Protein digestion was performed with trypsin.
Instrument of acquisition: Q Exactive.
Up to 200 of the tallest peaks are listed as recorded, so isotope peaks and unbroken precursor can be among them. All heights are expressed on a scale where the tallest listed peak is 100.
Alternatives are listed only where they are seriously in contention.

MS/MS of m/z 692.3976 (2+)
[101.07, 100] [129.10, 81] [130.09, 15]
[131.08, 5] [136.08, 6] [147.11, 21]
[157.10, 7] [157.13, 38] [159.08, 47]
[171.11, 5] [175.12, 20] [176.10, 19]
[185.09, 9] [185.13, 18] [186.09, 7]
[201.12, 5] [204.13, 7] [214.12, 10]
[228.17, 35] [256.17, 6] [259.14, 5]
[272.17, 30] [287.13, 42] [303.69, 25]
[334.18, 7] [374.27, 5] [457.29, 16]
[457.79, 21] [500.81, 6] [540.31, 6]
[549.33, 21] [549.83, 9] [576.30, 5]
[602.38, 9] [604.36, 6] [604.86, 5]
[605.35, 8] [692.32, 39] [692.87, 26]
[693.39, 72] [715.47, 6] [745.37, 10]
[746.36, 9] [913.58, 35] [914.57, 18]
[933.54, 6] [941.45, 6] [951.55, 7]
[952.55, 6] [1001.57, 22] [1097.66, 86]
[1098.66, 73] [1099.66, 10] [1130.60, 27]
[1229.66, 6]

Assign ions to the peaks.
147.11  y1 +K
374.27  y3 +KV
602.38  y5 +LD
715.47  y6 +L
913.58  y8 +PT
457.29  y8^2+
500.81  y9^2+ +S
1097.66  y10 +P
549.33  y10^2+
159.08  b2 +TG
287.13  b3 +Q
129.10  y1-H2O
130.09  y1-NH3
228.17  y2-H2O
604.36  y11-H2O^2+
131.08  a2
259.14  a3
101.07  imm Q
549.83  y10^2+ 13C
914.57  y8 13C
1098.66  y10 13C
1099.66  y10 13C2

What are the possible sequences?
TGQPSPTLLDKVK [confident]

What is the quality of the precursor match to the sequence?
Compared with the calculated m/z (692.3957), the error amounts to +2.7 ppm.

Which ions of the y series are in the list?
y1, y3, y5, y6, y8, y9 and y10.